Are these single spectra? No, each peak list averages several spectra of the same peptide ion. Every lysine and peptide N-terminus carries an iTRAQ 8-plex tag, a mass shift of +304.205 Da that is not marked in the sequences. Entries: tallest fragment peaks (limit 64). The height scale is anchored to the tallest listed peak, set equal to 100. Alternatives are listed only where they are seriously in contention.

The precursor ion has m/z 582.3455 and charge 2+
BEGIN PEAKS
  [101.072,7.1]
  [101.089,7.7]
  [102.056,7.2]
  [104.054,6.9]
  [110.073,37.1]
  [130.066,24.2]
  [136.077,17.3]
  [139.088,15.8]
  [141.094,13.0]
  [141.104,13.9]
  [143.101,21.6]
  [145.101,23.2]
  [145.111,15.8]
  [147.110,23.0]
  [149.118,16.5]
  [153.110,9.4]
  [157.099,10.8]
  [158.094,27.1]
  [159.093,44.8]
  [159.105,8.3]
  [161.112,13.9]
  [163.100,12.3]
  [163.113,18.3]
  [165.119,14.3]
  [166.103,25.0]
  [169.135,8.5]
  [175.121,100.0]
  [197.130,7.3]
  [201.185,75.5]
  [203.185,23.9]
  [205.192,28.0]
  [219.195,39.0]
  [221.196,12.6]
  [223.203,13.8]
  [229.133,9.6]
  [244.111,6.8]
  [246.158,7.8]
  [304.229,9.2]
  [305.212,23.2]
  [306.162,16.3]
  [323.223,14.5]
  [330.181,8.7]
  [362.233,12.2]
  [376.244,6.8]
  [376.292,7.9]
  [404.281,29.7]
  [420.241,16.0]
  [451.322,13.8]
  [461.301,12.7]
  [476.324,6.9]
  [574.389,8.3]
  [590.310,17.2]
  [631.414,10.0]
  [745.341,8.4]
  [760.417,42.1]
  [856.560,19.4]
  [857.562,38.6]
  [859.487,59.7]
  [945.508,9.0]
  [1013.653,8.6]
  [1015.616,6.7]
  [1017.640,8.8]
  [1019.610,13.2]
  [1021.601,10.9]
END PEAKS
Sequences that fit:
* VGIGWTAR - 99%
Modified residues: only the fixed ones
Chemical formula: C46[13C]7H86N15[15N]O13
Calculated mass: 1162.6765 Da
Explained intensity: 28%
Source protein: Aldehyde reductase Ahr (ahr, P27250)
Residues: 87-94
Peak annotations: y1-17 at 158.094 | imm. W at 159.093 | y1 at 175.121 | y2-17 at 229.133 | y2 at 246.158 | whole tag at 305.212 | y3-17 at 330.181 | a1 at 376.292 | b1 at 404.281 | b3 at 574.389 | y5 at 590.310 | b4 at 631.414 | y7 at 760.417

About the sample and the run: The material is from Escherichia coli. Fragmentation | HCD.